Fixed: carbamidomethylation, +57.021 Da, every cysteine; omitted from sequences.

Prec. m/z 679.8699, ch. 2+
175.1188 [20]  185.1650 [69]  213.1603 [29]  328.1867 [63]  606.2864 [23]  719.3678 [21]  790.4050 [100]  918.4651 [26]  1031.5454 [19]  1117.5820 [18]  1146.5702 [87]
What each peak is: 790.4050 y7; 1146.5702 y10; 185.1650 a2; 328.1867 b3; 213.1603 b2; 918.4651 y8; 606.2864 y5; 719.3678 y6; 175.1188 y1; 1031.5454 y9
Putative IDs:
- LVDLQALSSEQR [99%]
Modified residues: none; Formula: C57H99N17O21; Calculated monoisotopic mass: 1357.7201 Da; Mass error: +3.8 ppm; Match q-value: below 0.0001; Observed mass: 1357.725 Da; Residues whose order the peaks leave open: L1-V2, S8-Q11

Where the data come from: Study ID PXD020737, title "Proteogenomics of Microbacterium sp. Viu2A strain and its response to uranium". The origin of the sample is Microbacterium sp. Experimental condition: strain: Viu2A. Digestion was done with trypsin. Instrument | Q Exactive HF.